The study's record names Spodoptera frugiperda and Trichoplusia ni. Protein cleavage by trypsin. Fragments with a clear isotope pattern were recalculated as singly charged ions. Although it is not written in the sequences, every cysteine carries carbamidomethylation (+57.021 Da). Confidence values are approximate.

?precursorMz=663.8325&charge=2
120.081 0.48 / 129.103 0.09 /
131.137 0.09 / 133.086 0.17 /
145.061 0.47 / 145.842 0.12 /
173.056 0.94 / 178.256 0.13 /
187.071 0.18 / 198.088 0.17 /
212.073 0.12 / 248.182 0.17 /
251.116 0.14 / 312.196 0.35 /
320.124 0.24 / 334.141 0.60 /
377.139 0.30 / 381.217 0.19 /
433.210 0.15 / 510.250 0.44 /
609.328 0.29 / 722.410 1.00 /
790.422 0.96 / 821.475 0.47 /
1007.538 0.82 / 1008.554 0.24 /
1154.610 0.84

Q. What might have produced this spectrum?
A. {"[Carbamyl]-EFGEVLVESFK": "high"}

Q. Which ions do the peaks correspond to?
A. immonium F (120.081), y(1)-H2O (129.103), a(1) (145.061), b(1) (173.056), GE internal (187.071), b(2) (320.124), FGE internal (334.141), b(3) (377.139), y(3) (381.217), FGEV internal (433.210), y(4) (510.250), y(5) (609.328), y(6) (722.410), y(7) (821.475), y(9) (1007.538), y(10) (1154.610)

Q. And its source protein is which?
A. SFRICE_003116 (SFRICE_003116, A0A2H1X1L8, Spodoptera frugiperda), residues 80 to 90 (shared; other genes: 2).

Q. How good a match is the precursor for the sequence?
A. Calculated m/z 663.8324 implies an error of +0.1 ppm.